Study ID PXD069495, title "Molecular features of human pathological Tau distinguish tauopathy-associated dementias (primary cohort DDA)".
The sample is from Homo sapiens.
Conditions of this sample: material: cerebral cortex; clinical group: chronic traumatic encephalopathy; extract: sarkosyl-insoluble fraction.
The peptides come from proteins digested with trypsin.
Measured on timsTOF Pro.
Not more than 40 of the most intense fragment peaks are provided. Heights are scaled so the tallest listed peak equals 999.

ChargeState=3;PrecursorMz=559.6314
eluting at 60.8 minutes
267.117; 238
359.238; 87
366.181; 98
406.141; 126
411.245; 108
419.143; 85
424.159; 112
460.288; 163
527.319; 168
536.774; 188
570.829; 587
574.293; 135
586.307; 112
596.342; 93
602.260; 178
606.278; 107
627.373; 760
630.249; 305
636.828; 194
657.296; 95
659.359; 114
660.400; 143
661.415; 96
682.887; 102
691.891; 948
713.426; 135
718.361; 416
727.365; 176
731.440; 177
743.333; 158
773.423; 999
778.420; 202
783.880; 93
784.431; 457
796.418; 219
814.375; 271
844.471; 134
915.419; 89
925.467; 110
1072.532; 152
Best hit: MYELSLRPIEGNVR
Probability: 0.99
Could also be: n/a
Calculated monoisotopic mass: 1675.8716 Da
Bond coverage: 7 of 13
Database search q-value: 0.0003
Taxon: Homo sapiens
Precursor neutral mass: 1675.872 Da
Order taken from the database: L6-R7, P8-I9, E10-R14
Fragment annotation:
mz,ion
267.12,a2
406.14,b3-H2O
424.16,b3
527.32,y9(2+)
570.83,y10(2+)
574.29,y5
627.37,y11(2+)
636.83,b11-NH3(2+)
682.89,y12-H2O(2+)
691.89,y12(2+)
773.42,y13(2+)
784.43,y7
Probable co-eluting peptide: FSHEEIAMATVTALR/3 at m/z 559.29, with y3 359.24, y4 460.29, b5 630.25, y6 660.40, y7 731.44, b6 743.33, b7 814.38